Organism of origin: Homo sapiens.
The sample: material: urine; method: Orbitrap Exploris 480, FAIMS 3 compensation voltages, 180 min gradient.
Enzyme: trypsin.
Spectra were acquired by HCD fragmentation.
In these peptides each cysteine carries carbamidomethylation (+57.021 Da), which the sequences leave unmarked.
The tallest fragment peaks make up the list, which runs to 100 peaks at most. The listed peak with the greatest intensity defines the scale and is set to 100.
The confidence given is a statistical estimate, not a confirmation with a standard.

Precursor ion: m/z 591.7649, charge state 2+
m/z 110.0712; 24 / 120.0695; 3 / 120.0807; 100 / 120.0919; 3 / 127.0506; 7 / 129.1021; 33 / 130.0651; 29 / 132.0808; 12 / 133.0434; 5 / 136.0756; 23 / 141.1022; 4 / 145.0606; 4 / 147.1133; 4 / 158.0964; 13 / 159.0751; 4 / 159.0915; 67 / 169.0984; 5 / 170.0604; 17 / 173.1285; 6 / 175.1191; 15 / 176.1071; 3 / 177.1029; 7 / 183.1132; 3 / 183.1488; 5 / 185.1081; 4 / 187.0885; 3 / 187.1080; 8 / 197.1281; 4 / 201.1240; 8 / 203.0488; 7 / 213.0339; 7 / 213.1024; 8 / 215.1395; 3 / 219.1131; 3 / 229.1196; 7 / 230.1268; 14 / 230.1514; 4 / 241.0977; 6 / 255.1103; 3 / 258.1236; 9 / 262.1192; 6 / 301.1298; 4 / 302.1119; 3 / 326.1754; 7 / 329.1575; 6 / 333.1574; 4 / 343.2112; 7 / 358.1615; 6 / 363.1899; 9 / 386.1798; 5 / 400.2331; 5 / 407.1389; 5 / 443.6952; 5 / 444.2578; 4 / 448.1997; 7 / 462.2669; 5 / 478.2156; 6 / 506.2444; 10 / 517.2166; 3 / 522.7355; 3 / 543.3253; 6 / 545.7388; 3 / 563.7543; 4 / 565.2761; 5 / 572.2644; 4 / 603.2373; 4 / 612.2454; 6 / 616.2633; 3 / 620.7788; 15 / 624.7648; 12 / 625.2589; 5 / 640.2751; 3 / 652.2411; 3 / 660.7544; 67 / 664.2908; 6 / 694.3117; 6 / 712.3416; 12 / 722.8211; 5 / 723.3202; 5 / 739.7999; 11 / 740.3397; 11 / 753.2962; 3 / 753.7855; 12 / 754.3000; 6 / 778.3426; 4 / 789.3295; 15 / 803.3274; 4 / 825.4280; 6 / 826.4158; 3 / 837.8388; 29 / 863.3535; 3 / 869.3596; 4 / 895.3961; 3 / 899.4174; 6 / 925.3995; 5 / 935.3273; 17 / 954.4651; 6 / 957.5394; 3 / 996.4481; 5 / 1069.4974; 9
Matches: {"WAFNWDTKD": "90%"}
Calculated monoisotopic mass: 1181.5142 Da
Precursor error: +0.9 ppm
Explained intensity: 25%
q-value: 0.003
From protein: Hyaluronidase-1 (HYAL1, Q12794)
Protein positions: 137-145
Specificity: one end was not made by the enzyme
Residues the ladder does not order: T7-D9
Fragment matches: 363.1899 y3; 478.2156 y4; 664.2908 y5; 778.3426 y6; 925.3995 y7; 996.4481 y8; 258.1236 b2; 803.3274 b6-NH3; 230.1268 a2; 333.1574 int AFN; 448.1997 int FNW; 120.0807 immonium F; 159.0915 immonium W